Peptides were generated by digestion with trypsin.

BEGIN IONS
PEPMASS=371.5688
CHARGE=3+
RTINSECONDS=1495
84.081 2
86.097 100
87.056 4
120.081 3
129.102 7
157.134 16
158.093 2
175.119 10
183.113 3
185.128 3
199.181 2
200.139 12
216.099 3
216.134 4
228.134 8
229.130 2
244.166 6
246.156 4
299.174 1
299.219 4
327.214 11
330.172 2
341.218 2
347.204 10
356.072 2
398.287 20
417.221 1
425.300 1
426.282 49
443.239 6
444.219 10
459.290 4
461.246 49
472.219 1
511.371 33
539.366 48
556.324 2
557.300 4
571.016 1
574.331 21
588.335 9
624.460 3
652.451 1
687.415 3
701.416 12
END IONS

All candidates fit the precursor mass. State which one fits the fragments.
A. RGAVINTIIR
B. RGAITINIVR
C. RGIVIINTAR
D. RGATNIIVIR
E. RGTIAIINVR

Choice C (RGIVIINTAR). b and y ions matched: 1 for A, 1 for B, 10 for C, 1 for D and 2 for E.

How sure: 99%
Interpreted peaks: 175.119 = y_1, 246.156 = y_2, 347.204 = y_3, 461.246 = y_4, 574.331 = y_5, 687.415 = y_6, 327.214 = b_3, 426.282 = b_4, 539.366 = b_5, 652.451 = b_6, 158.093 = y_1-NH3, 229.130 = y_2-NH3, 443.239 = y_4-H2O, 444.219 = y_4-NH3, 556.324 = y_5-H2O, 557.300 = y_5-NH3, 299.219 = a_3, 398.287 = a_4, 511.371 = a_5, 200.139 = int(IN-CO), 216.099 = int(NT), 228.134 = int(IN), 341.218 = int(IIN), 86.097 = Imm-L/I, 87.056 = Imm-N
Probably co-isolated: ALNLLESKPK/3 at m/z 371.56, with 185.128 = b_2, 244.166 = y_2, 299.174 = b_3, 459.290 = y_4, 588.335 = y_5, 701.416 = y_6